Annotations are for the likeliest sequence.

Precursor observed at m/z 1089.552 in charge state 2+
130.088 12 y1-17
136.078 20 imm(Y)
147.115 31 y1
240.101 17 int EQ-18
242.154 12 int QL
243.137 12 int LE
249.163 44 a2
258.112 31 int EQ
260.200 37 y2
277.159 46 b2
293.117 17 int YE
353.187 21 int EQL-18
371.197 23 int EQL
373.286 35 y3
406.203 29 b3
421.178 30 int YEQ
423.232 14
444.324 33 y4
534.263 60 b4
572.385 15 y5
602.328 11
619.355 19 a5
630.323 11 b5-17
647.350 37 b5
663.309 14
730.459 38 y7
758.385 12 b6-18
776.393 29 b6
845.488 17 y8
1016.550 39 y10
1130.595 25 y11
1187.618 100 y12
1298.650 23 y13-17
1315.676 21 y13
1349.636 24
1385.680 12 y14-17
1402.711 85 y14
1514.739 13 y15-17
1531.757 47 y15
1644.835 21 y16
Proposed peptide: LYEQLESQGNGNDGTQALIK
How sure: very high
Modified residues: none
Molecular formula: C92H148N26O35
Matched intensity: 94%
Bond coverage: 16 of 19
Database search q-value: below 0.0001
Source protein: Oxidoreductase (CKN69_08000, A0A7Z8G4S7)
Residues: 264-283
Neutral mass: 2177.089 Da

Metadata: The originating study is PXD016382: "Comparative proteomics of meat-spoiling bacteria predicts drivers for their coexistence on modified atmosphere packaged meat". Experimental condition: material: bacterial cells; medium: meat simulation medium; time: exponential growth phase. Protease for the digest: trypsin. Instrument = Q Exactive HF-X; fragmentation = HCD.